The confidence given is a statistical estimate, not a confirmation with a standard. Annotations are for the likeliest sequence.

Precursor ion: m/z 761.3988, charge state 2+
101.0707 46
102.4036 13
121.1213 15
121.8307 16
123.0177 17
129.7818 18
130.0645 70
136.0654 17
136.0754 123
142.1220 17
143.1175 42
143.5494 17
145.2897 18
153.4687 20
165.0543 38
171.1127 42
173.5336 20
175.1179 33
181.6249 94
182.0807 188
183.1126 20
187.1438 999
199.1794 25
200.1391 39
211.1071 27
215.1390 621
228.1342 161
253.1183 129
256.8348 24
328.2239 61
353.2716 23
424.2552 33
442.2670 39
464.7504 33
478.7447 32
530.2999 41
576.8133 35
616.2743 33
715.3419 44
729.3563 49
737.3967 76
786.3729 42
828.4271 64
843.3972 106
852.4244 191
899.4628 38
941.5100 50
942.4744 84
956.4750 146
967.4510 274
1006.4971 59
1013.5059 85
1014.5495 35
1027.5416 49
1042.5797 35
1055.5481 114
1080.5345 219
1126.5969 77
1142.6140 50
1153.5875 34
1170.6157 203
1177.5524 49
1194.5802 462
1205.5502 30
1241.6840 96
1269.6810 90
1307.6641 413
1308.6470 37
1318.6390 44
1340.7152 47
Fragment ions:
mz,ion
101.0707,imm(Q)
136.0754,imm(Y)
143.1175,int VA-CO
171.1127,int VA
182.0807,y(1)
187.1438,a(2)
200.1391,int IN-CO
215.1390,b(2)
228.1342,int IN
253.1183,y(2)
328.2239,b(3)
424.2552,b(4)-H2O
442.2670,b(4)
737.3967,y(6)
852.4244,y(7)
941.5100,b(8)
967.4510,y(8)
1080.5345,y(9)
1142.6140,a(10)
1153.5875,b(10)-NH3
1170.6157,b(10)
1177.5524,y(10)-NH3
1194.5802,y(10)
1241.6840,a(11)
1269.6810,b(11)
1307.6641,y(11)
1340.7152,b(12)
What it could be:
#1 TIINLDDRTQVAY [99%]
Intensity explained: 72%; Measured neutral mass: 1520.783 Da; Residues the ladder does not order: T1-I2, T9-Q10

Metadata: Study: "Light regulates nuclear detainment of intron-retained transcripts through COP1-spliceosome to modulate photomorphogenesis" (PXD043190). The sample was sourced from Arabidopsis thaliana. Immunoprecipitation of tagged DCS proteins, on-bead Lys-C/trypsin digestion, StageTip cleanup; Easy-nLC 1200 with a 35 cm C18 column, 75 min gradient; Orbitrap Eclipse DDA with HCD fragmentation and ion-trap MS2. Experimental condition: genotype: DCS1 overexpression (YFP tag); treatment: immunoprecipitation bait DCS1 (YFP tag). Protease used: trypsin. Note that fragmentation was by HCD.